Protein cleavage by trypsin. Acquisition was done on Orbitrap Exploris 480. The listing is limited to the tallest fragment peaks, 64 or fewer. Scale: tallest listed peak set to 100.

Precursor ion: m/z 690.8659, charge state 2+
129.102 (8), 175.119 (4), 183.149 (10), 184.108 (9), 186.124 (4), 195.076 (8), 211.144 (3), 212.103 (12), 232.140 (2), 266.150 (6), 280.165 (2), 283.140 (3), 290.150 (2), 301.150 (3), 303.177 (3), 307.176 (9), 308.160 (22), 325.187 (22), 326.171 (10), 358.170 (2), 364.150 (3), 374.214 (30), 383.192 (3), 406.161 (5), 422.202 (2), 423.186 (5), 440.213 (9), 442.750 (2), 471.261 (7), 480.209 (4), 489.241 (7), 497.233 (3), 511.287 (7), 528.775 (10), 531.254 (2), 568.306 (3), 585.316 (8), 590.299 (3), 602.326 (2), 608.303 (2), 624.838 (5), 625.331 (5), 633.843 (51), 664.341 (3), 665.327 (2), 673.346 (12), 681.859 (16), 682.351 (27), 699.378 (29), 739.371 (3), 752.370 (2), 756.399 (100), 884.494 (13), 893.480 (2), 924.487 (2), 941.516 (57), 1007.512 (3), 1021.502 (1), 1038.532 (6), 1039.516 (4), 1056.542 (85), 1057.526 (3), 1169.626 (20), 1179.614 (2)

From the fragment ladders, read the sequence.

Since the precursor at m/z 690.8659 has charge 2+, its neutral mass is 1379.717 Da.

Here is the y series, read from the C-terminus and starting from water plus a proton (19.018):
y1 175.119: +156.101 = R
y2 232.140: +57.021 = G
y3 303.177: +71.037 = A
y4 374.214: +71.037 = A
y5 489.241: +115.027 = D
y6 602.326: +113.085 = L/I
y7 699.378: +97.052 = P
y8 756.399: +57.021 = G
y9 884.494: +128.095 = K
y10 941.516: +57.022 = G
y11 1056.542: +115.026 = D
y12 1169.626: +113.084 = L/I
MH+ - last y ion: 211.10 = a gap that could be N + P

We read the b series from the N-terminus, starting from a proton (1.007):
b2 212.103: +211.096 = a gap that could be N + P
b3 325.187: +113.084 = L/I
b4 440.213: +115.026 = D
b5 497.233: +57.020 = G
b6 625.331: +128.098 = K
b7 682.351: +57.020 = G
b 1007.512: +325.161 = a gap, not read here

Result: <211.096>LDGKGPLDAAGR, incomplete where a mass is shown. Mass does not tell L from I, so L stands for either.

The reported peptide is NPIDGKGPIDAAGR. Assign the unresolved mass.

NP weighs 211.096, for the gap of 211.096.
Total: 1379.716 Da calculated, 1379.717 Da from the precursor.

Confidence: very high, 99%
Peaks accounted for:
175.119 → y1
232.140 → y2
303.177 → y3
374.214 → y4
489.241 → y5
602.326 → y6
699.378 → y7
756.399 → y8
884.494 → y9
442.750 → y9(2+)
941.516 → y10
471.261 → y10(2+)
1056.542 → y11
528.775 → y11(2+)
1169.626 → y12
585.316 → y12(2+)
633.843 → y13(2+)
212.103 → b2
325.187 → b3
440.213 → b4
497.233 → b5
625.331 → b6
682.351 → b7
1007.512 → b10
739.371 → y8-17
924.487 → y10-17
1038.532 → y11-18
1039.516 → y11-17
624.838 → y13-18(2+)
195.076 → b2-17
307.176 → b3-18
308.160 → b3-17
422.202 → b4-18
423.186 → b4-17
480.209 → b5-17
608.303 → b6-17
664.341 → b7-18
665.327 → b7-17
184.108 → a2
681.859 → p-18(2+)
183.149 → int PI-28
186.124 → int GK
211.144 → int PI
301.150 → int DGK
326.171 → int PID
358.170 → int DGKG
383.192 → int PIDG
511.287 → int PIDGK
568.306 → int PIDGKG